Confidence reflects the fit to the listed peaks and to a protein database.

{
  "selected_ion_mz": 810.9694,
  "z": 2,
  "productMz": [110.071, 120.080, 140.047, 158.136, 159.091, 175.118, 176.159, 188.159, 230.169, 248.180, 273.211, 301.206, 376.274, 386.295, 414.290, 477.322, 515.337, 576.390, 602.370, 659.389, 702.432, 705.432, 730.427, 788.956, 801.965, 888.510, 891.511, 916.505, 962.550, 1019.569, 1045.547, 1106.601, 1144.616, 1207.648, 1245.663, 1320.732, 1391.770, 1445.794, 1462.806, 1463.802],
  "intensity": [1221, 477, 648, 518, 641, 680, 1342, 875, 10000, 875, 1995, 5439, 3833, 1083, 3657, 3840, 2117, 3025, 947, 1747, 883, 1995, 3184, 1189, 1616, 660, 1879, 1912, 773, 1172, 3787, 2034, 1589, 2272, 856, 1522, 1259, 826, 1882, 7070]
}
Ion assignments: 159.09 is imm(W), 230.17 is tag ion, 273.21 is a1, 301.21 is b1, 376.27 is y1, 386.30 is a2, 414.29 is b2, 477.32 is y2, 515.34 is b3, 576.39 is y3, 602.37 is b4, 659.39 is b5, 702.43 is a6, 705.43 is y4, 730.43 is b6, 801.97 is prec-H2O++, 888.51 is a7, 891.51 is y5, 916.51 is b7, 962.55 is y6, 1019.57 is y7, 1045.55 is b8, 1106.60 is y8, 1144.62 is b9, 1207.65 is y9, 1245.66 is b10, 1320.73 is y10
Top candidate: (+229.16)-ALTSGAWEVTK(+229.16) - 99%
Modifications: a TMT 6/10/11-plex tag on the N-terminus and a TMT 6/10/11-plex tag on K11
Monoisotopic mass: 1619.9289 Da
Precursor error: -2.8 ppm
Share of listed intensity explained: 77%
Backbone bonds with an ion: 10 of 10
Protein's organism: Nematostella vectensis
Precursor neutral mass: 1619.924 Da

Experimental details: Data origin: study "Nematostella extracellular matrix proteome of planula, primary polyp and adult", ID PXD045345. Material from Nematostella vectensis was analysed. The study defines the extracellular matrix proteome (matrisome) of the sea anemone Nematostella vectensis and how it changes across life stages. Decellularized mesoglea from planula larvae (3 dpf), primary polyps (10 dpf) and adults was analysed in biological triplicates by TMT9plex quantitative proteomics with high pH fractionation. Recorded for this sample: material: decellularized mesoglea (extracellular matrix). Digestion was done with trypsin. MS used: Q Exactive.